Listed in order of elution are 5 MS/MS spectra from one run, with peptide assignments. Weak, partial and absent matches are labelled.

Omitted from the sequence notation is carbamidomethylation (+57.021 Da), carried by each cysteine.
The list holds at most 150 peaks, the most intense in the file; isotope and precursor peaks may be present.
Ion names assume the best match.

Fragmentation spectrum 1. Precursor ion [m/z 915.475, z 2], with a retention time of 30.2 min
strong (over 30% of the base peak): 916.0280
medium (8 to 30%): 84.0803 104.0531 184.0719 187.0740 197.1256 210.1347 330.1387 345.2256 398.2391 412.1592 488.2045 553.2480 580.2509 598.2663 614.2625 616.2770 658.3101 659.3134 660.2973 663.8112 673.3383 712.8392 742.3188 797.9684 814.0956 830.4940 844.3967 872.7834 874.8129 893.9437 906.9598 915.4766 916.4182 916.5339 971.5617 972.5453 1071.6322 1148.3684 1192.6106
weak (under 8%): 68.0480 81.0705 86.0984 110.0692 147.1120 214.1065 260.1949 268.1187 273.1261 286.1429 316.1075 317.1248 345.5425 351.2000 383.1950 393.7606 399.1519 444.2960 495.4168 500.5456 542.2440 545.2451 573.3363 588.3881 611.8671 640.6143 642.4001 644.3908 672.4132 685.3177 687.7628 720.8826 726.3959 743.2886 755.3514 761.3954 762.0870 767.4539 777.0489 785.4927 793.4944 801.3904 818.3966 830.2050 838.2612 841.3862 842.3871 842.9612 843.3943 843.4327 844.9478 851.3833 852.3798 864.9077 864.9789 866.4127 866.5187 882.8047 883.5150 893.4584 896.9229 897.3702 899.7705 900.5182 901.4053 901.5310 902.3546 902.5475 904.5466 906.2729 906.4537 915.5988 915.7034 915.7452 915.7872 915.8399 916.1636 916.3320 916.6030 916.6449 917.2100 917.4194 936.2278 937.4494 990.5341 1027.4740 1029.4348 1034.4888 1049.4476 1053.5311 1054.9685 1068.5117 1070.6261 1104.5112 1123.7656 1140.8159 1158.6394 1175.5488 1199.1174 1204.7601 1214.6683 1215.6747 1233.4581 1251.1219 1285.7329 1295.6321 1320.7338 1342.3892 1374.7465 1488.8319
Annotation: 345.2256 [y3 +GIR], 444.2960 [y4 +V], 573.3363 [y5 +E], 672.4132 [y6 +V], 785.4927 [y7 +L], 900.5182 [y8 +D], 971.5617 [y9 +A], 1070.6261 [y10 +V], 1214.6683 [y12 +GS], 1285.7329 [y13 +A], 844.9478 [y17 2+], 273.1261 [b2 +[Formyl]-LM], 545.2451 [b5 +ANS], 616.2770 [b6 +A], 598.2663 [b6-H2O], 742.3188 [b8-H2O], 743.2886 [b8-NH3], 841.3862 [b9-H2O], 1027.4740 [b11-H2O], 906.4537 [parent-H2O 2+], 906.9598 [parent-NH3 2+], 915.4766 [parent 2+], 286.1429 [int. VAD], 86.0984 [imm(L/I)], 104.0531 [imm(M)], 842.3871 [b9-H2O 13C], 1071.6322 [y10 13C], 1215.6747 [y12 13C]
Likeliest peptide: [Formyl]-LMANSAGSVADLVEVGIR - 0.90
Modified residues: formylation on the N-terminus | Formula: C77H132N22O27S | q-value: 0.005

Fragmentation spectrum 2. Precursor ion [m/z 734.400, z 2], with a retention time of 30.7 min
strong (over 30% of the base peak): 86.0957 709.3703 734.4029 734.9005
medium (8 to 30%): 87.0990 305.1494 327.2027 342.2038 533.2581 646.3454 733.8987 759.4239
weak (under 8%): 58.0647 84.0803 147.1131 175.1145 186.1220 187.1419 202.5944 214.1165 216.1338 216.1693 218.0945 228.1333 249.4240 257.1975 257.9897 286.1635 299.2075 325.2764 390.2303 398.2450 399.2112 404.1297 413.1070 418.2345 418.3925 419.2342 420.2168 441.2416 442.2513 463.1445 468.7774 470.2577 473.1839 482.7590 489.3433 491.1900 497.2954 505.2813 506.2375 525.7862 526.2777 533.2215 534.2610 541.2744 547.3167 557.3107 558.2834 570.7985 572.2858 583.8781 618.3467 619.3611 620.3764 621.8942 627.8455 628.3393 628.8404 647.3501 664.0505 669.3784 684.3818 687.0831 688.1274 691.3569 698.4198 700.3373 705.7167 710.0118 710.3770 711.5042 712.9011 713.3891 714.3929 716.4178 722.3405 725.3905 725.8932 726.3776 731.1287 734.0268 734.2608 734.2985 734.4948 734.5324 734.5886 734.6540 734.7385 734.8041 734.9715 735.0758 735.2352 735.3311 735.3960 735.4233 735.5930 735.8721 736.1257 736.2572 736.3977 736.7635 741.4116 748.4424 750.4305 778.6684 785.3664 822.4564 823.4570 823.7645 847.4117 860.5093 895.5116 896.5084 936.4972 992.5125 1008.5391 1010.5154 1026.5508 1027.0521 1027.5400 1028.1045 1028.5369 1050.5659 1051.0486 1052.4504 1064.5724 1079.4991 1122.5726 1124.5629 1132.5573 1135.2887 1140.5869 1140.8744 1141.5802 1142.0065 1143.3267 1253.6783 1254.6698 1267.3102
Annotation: 399.2112 [y3 +SHR], 541.2744 [y5 +AA], 709.3703 [y7 +PA], 822.4564 [y8 +L], 1050.5659 [y10 +DL], 525.7862 [y10 2+], 305.1494 [b2 +[Formyl]-YL], 418.2345 [b3 +L], 533.2581 [b4 +D], 646.3454 [b5 +L], 759.4239 [b6 +L], 691.3569 [y7-H2O], 628.3393 [b5-H2O], 741.4116 [b6-H2O], 618.3467 [a5], 725.3905 [parent-H2O 2+], 725.8932 [parent-NH3 2+], 734.4029 [parent 2+], 214.1165 [int. AAA], 342.2038 [int. LLD], 86.0957 [imm(L/I)], 419.2342 [b3 13C], 534.2610 [b4 13C], 647.3501 [b5 13C], 710.3770 [y7 13C], 823.4570 [y8 13C]
Likeliest peptide: [Formyl]-YLLDLLPAAASHR - 0.85 or something unlisted - 0.15
Modified residues: formylation on the N-terminus | Formula: C67H106N18O19 | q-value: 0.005

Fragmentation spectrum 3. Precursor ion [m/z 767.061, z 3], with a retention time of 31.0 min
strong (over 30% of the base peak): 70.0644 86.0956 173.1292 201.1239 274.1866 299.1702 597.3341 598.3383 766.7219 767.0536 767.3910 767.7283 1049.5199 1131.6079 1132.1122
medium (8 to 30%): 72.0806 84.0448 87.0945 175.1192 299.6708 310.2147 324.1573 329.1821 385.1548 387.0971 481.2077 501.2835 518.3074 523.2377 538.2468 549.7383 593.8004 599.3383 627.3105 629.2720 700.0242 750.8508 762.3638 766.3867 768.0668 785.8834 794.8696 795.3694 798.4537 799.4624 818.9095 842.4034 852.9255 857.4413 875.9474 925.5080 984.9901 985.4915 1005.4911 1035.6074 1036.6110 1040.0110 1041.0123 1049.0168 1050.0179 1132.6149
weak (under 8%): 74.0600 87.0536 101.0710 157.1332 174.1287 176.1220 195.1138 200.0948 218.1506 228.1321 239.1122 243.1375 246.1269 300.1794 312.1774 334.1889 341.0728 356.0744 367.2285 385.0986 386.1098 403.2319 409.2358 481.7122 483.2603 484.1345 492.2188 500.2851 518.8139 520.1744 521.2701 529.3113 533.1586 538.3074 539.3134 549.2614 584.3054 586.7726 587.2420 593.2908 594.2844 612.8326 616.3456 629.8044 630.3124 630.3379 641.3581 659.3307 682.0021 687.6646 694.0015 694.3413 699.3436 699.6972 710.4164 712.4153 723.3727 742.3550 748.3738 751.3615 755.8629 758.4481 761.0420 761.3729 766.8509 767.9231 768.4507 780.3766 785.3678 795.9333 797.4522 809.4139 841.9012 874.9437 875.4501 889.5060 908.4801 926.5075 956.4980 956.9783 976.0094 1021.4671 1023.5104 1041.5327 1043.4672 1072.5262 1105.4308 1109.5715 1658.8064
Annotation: -
Likeliest peptide: not identified

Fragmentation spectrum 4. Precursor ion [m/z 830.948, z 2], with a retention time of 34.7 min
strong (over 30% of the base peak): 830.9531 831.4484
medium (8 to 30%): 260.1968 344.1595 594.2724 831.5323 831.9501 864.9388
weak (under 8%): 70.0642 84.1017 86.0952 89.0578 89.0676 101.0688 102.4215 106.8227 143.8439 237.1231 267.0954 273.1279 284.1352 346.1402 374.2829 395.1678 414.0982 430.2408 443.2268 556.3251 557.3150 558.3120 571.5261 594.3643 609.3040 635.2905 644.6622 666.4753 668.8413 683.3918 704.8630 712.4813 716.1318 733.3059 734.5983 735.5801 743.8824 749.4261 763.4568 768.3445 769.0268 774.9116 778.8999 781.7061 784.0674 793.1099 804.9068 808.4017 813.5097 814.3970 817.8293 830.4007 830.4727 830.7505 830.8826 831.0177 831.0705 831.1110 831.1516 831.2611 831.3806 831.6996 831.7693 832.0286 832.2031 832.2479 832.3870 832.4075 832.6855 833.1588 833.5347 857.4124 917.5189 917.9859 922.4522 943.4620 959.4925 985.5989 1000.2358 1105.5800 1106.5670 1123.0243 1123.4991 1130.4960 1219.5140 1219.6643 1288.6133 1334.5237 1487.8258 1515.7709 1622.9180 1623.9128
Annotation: -
Likeliest peptide: unassigned

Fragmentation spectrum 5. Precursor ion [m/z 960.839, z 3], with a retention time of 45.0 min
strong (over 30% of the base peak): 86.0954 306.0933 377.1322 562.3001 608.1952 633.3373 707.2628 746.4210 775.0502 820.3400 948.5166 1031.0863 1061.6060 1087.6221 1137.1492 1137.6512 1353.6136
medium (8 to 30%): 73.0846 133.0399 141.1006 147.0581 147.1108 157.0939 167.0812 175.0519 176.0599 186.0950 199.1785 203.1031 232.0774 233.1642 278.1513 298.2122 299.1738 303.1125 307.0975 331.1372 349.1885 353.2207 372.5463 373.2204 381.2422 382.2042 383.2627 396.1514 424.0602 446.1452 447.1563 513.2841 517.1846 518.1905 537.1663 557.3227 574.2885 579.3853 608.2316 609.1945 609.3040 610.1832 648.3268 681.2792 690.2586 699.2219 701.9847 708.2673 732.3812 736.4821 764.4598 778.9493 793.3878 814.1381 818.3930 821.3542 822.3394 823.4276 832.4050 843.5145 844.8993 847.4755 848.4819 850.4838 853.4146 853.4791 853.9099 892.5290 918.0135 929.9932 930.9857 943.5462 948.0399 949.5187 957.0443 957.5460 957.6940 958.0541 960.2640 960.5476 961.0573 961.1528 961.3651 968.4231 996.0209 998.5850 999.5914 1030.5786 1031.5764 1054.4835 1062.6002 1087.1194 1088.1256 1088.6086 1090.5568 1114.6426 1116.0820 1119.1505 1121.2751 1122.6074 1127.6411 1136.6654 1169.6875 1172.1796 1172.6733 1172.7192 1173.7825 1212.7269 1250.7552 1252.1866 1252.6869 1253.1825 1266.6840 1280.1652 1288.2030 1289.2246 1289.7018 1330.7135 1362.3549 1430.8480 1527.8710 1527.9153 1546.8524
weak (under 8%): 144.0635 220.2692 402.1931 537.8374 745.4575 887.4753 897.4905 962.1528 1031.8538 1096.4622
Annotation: 147.1108 [y1 +K], 278.1513 [y2 +M], 349.1885 [y3 +A], 562.3001 [y5 +NV], 633.3373 [y6 +A], 746.4210 [y7 +I], 847.4755 [y8 +T], 948.5166 [y9 +T], 1061.6060 [y10 +I], 892.5290 [y17 2+], 957.0443 [y18 2+ +E], 1030.5786 [y19 2+ +F], 1087.1194 [y20 2+ +I], 1136.6654 [y21 2+ +V], 1172.1796 [y22 2+ +A], 1252.1866 [y23 2+ +C], 968.4231 [b8], 818.3930 [b14 2+], 948.0399 [y18-H2O 2+], 1127.6411 [y21-H2O 2+], 844.8993 [b15-H2O 2+], 1116.0820 [b20-NH3 2+], 298.2122 [int. LAL], 303.1125 [int. ACA], 353.2207 [int. PALA], 579.3853 [int. PALALI], 86.0954 [imm(L/I)], 949.5187 [y9 13C], 957.5460 [y18 2+ 13C], 958.0541 [y18 2+ 13C2], 1031.0863 [y19 2+ 13C], 1062.6002 [y10 13C], 1172.6733 [y22 2+ 13C], 1252.6869 [y23 2+ 13C]
Likeliest peptide: [Formyl]-MM[Oxidation]ACAVIFETRPALALITTIANVAMK - 0.65 or [Formyl]-M[Oxidation]MACAVIFETRPALALITTIANVAMK - 0.15 or something unlisted - 0.20
Localization is not certain.

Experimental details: Proteins were proteolysed with trypsin. For these spectra the fragmentation method was CID.